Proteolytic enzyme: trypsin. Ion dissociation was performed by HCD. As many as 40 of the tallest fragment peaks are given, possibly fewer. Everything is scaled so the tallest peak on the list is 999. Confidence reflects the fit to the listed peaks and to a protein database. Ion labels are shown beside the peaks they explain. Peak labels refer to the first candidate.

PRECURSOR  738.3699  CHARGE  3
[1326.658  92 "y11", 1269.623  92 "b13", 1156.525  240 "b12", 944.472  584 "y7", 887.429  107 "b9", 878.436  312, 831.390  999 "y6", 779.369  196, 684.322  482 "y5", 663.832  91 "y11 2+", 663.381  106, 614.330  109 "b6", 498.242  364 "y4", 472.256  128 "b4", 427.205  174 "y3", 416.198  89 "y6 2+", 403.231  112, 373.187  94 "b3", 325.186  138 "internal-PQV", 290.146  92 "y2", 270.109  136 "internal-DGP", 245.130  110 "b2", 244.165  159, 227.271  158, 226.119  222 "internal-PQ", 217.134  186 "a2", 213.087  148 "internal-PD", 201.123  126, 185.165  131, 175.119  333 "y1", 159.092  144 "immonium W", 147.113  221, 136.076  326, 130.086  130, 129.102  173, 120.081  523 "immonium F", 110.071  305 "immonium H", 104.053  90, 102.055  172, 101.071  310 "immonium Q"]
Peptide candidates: {"FPQVAATGDGPDIIFWAHDR": 0.90}
Calculated monoisotopic mass: 2212.0702 Da; Precursor error: +8.0 ppm; Intensity explained: 72%; Backbone bonds with an ion: 13 of 19; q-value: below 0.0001; Observed mass: 2212.088 Da